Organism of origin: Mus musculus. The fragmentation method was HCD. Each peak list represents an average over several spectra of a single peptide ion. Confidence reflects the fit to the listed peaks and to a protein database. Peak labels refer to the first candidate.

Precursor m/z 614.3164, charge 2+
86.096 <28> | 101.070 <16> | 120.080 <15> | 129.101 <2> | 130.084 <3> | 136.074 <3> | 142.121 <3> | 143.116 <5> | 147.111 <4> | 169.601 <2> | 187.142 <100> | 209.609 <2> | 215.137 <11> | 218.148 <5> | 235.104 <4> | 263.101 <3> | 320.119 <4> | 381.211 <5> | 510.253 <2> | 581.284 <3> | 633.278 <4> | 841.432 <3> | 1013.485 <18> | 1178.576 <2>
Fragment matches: {"147.111": "y1", "218.148": "y2", "381.211": "y3", "510.253": "y4", "581.284": "y5", "841.432": "y7", "1013.485": "y9", "215.137": "b2", "129.101": "y1-18", "130.084": "y1-17", "187.142": "a2", "235.104": "internal YA", "263.101": "internal DF", "320.119": "internal GDF", "86.096": "Imm-L/I", "120.080": "Imm-F", "136.074": "Imm-Y"}
Proposed peptides:
  TLGDFLAEYAK [99%]
Chemical formula: C57H86N12O18
Calculated monoisotopic mass: 1226.6183 Da
Intensity explained: 86%
Bond coverage: 7 of 10
Order not fixed by the main ion series: T1-L2, G3-D4, F5-L6